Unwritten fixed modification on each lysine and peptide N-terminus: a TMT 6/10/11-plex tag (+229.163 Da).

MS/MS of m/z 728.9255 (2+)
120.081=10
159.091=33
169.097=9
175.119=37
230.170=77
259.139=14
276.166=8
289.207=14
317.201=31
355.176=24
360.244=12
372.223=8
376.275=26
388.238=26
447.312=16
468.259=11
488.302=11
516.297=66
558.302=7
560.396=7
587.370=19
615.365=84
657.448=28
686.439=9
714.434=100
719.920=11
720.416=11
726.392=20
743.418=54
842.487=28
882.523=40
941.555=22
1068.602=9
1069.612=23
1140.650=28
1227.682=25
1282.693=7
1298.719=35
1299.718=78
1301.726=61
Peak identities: 175.119 -> y1, 276.166 -> y2, 743.418 -> y6, 842.487 -> y7, 941.555 -> y8, 1069.612 -> y9, 1140.650 -> y10, 317.201 -> b1, 388.238 -> b2, 516.297 -> b3, 615.365 -> b4, 714.434 -> b5, 882.523 -> b7, 1068.602 -> b8, 259.139 -> y2-NH3, 372.223 -> y3-NH3, 558.302 -> y4-NH3, 726.392 -> y6-NH3, 289.207 -> a1, 360.244 -> a2, 488.302 -> a3, 587.370 -> a4, 686.439 -> a5, 719.920 -> prec-H2O(2+), 720.416 -> prec-NH3(2+), 169.097 -> int. PA, 355.176 -> int. PAW, 468.259 -> int. PAWL, 159.091 -> imm. W, 230.170 -> intact tag
What it could be:
  SAQVVPAWLTR [0.99]
Molecular formula: C64[13C]4H110N17[15N]O17; Calculated mass: 1455.8401 Da; Explained intensity: 74%; Bonds covered: 9 of 10; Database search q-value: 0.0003; Order not shown by the fragments: P6-A7

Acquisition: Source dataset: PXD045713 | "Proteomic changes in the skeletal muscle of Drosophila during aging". Species of origin: Drosophila melanogaster. Sample details: run type: fraction series; strain: w1118; material: thorax (skeletal muscle), male; mixed conditions: age 1 week and 8 weeks; fraction: 3. The digestion used trypsin. Measured on Orbitrap Fusion (HCD).